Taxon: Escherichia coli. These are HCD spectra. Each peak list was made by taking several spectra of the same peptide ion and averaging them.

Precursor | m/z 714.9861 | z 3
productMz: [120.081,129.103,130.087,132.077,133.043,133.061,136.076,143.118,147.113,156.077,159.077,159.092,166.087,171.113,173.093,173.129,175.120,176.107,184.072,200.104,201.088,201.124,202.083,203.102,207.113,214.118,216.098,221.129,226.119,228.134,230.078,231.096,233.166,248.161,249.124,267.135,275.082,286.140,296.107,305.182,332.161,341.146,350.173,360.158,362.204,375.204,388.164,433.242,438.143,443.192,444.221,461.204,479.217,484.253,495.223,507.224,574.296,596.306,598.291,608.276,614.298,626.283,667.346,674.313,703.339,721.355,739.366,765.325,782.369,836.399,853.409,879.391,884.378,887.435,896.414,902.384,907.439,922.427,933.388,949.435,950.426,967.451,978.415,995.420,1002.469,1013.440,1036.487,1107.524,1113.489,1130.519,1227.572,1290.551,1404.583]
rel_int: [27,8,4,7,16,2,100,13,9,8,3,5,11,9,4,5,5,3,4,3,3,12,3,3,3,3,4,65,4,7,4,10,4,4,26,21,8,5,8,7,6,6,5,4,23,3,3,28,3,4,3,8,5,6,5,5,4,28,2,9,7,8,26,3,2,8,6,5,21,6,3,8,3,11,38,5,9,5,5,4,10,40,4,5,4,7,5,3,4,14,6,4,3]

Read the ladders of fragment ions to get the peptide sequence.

A precursor at m/z 714.9861 with charge 3+ means a neutral mass of 2141.936 Da.

y ions: C-terminus first, starting mass water plus a proton (19.018):
y1 147.113: +128.095 = K
y2 248.161: +101.048 = T
y3 305.182: +57.021 = G
y4 362.204: +57.022 = G
y5 433.242: +71.038 = A
y6 596.306: +163.064 = Y
y7 667.346: +71.040 = A
y8 782.369: +115.023 = D
y9 896.414: +114.045 = N
y10 967.451: +71.037 = A
y11 1130.519: +163.068 = Y
y 1290.551: +160.032 = maybe C + G; order not shown
y 1404.583: +114.032 = N
MH+ minus the last y ion: 738.36 = a gap, not read here

b fragments, read from the N-terminus, starting with one proton (1.007):
b2 249.124: +248.117 = maybe F + T; order not shown
b3 350.173: +101.049 = T
b4 479.217: +129.044 = E
b5 626.283: +147.066 = F
b6 739.366: +113.083 = L/I
b7 853.409: +114.043 = N
b 1013.440: +160.031 = maybe C + G; order not shown

These singly charged ions give only part of the sequence: <gap 248.117>TEFLN<gap 160.031>YANDAYAGGTK. Each L may be isoleucine.

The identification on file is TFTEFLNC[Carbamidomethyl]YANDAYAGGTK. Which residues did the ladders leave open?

The gap of 248.117 is TF, calculated 248.116.
The gap of 160.031 is C[Carbamidomethyl], calculated 160.031.
Calculated mass 2141.936 Da; observed 2141.936 Da.

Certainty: 0.99
Peaks accounted for: 147.113 [y(1)] | 248.161 [y(2)] | 305.182 [y(3)] | 362.204 [y(4)] | 433.242 [y(5)] | 596.306 [y(6)] | 667.346 [y(7)] | 782.369 [y(8)] | 896.414 [y(9)] | 967.451 [y(10)] | 1130.519 [y(11)] | 1290.551 [y(12)] | 1404.583 [y(13)] | 249.124 [b(2)] | 350.173 [b(3)] | 479.217 [b(4)] | 626.283 [b(5)] | 739.366 [b(6)] | 853.409 [b(7)] | 1013.440 [b(8)] | 129.103 [y(1)-H2O] | 130.087 [y(1)-NH3] | 173.093 [y(4)-NH3 2+] | 879.391 [y(9)-NH3] | 949.435 [y(10)-H2O] | 950.426 [y(10)-NH3] | 1113.489 [y(11)-NH3] | 332.161 [b(3)-H2O] | 461.204 [b(4)-H2O] | 608.276 [b(5)-H2O] | 721.355 [b(6)-H2O] | 221.129 [a(2)] | 598.291 [a(5)] | 159.077 [internal-GT] | 202.083 [internal-ND-CO] | 203.102 [internal-TE-CO] | 216.098 [internal-GGT] | 228.134 [internal-LN] | 230.078 [internal-ND] | 231.096 [internal-TE] | 275.082 [internal-NC[Carbamidomethyl]] | 375.204 [internal-FLN] | 388.164 [internal-LNC[Carbamidomethyl]] | 438.143 [internal-NC[Carbamidomethyl]Y] | 120.081 [immonium F] | 133.043 [immonium C(cam)] | 136.076 [immonium Y]